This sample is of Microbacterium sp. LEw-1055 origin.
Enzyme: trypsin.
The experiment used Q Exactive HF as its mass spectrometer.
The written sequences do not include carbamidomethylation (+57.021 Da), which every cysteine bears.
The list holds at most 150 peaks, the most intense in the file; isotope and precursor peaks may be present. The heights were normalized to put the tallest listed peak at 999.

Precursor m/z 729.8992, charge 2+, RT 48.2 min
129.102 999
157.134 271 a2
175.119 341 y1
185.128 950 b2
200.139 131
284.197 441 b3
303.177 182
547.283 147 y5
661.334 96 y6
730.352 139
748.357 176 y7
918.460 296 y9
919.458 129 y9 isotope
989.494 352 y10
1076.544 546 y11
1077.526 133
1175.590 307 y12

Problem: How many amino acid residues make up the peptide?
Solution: 15 residues in total.

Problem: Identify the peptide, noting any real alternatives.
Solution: IAVVSAGLSNPSSTR
ID confidence: 99%

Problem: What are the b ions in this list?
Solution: b2 and b3.

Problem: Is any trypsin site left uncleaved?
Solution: Zero missed sites.

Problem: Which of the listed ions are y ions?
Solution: y1, y5, y6, y7, y9, y10, y11 and y12.

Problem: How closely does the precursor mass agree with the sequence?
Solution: Taking 729.8992 as the calculated m/z, the error equals 0.0 ppm.